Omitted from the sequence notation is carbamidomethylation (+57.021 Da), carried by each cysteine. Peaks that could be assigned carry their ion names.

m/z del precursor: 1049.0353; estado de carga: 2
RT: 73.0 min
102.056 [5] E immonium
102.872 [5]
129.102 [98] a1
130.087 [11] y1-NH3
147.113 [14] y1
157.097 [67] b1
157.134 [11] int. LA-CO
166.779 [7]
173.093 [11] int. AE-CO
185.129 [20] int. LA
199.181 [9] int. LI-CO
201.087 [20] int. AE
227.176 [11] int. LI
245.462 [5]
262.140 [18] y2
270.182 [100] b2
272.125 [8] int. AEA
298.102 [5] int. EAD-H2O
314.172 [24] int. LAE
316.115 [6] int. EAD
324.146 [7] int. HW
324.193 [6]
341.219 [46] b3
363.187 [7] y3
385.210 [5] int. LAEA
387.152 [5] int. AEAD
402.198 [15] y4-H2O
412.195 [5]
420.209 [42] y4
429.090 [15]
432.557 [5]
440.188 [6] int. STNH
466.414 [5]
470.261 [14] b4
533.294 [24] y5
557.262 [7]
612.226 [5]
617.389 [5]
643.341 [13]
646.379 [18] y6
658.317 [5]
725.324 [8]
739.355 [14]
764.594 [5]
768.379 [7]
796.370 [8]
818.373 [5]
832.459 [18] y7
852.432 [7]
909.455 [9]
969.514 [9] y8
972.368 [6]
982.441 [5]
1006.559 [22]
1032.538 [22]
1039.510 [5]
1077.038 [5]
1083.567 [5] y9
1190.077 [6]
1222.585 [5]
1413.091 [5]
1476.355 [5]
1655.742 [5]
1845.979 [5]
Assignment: [+43.0058]-ILAEADGLSTNHWLIGTDK, probability 0.99
PTMs: carbamylation on the N-terminus
Formula: C92H145N25O31
Calculated mass: 2096.0538 Da
Precursor error: +1.1 ppm
Protein: N-acetyl-D-glucosamine kinase (NAGK, Q9UJ70)
Taxon: Homo sapiens
Measured neutral mass: 2096.056 Da

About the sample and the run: Organism of origin: Homo sapiens. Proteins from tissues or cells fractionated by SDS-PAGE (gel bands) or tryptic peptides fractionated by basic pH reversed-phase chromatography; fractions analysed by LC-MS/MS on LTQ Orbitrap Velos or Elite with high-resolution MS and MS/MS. Sample details: clinical group: histologically normal; time: adult; material: CD4+ T cells; extract: basic reversed-phase peptide fractionation; method: basic reversed-phase fractionation, LTQ Orbitrap Velos; fraction: 18. Peptides were produced with trypsin as the protease. Frag. method: HCD.